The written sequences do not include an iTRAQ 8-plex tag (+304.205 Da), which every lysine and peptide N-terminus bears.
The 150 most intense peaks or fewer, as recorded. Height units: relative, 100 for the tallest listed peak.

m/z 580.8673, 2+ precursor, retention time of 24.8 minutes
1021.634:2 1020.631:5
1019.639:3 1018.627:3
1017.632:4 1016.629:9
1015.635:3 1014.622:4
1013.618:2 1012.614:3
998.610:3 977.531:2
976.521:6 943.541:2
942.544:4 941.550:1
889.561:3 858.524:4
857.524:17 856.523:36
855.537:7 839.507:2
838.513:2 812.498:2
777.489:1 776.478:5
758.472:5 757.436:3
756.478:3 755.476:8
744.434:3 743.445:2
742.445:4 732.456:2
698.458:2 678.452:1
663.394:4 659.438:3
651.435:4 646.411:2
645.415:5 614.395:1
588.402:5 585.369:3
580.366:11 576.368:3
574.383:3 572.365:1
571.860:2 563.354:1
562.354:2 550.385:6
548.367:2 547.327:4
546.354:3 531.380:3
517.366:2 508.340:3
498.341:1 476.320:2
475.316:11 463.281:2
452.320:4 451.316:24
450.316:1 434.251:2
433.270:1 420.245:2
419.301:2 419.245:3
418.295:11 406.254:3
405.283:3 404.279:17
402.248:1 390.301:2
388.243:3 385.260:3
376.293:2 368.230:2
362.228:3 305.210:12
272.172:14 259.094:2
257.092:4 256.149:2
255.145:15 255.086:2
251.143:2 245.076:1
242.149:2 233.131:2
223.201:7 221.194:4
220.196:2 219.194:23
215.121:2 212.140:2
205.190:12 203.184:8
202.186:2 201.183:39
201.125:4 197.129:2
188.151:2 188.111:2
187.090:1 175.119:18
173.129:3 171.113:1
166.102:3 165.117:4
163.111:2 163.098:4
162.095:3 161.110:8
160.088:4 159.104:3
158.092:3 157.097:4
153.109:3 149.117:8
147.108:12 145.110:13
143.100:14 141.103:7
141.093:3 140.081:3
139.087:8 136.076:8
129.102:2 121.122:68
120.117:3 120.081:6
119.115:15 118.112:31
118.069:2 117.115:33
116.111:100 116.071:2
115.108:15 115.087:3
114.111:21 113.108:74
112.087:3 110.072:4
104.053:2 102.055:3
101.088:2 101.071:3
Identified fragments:
175.119: y1 +R
272.172: y2 +P
385.260: y3 +L
498.341: y4 +L
585.369: y5 +S
698.458: y6 +L
755.476: y7 +G
406.254: b1 +T
463.281: b2 +G
576.368: b3 +L
663.394: b4 +S
776.478: b5 +L
889.561: b6 +L
158.092: y1-NH3
255.145: y2-NH3
368.230: y3-NH3
758.472: b5-H2O
548.367: a3
571.860: prec-H2O++
112.087: immonium R-NH3
305.210: intact tag
113.108: reporter ion
114.111: reporter ion
115.108: reporter ion
116.111: reporter ion
117.115: reporter ion
118.112: reporter ion
119.115: reporter ion
120.117: reporter ion
121.122: reporter ion
256.149: y2-NH3 M+1
572.365: prec-H2O++ M+1
756.478: y7 M+1
Potential peptides:
#1 TGLSLLPR (confident)
Mods: only the fixed ones
Formula: C45[13C]7H93N14[15N]O14
Mass error: -2.7 ppm
Cleavages seen: 7 of 7
Source protein: Spliceosome associated factor 3, U4/U6 recycling protein (A0A3Q1GAH7)
Species: Acanthochromis polyacanthus
Precursor neutral mass: 1159.720 Da

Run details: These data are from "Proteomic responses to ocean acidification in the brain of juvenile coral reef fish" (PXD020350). The sample is from Acanthochromis polyacanthus. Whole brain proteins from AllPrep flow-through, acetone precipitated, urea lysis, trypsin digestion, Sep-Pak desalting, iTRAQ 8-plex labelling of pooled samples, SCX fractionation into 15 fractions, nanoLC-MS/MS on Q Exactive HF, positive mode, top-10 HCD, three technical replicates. Sample conditions: material: whole brain; time: juvenile, 5 weeks old; extract: protein, tryptic peptides, SCX fractionated; mixed channels: control and elevated CO2 (short-term, long-term, inter-generational) for sensitive and tolerant parental phenotypes. Digestion protease: trypsin. Instrument for these spectra: Q Exactive HF.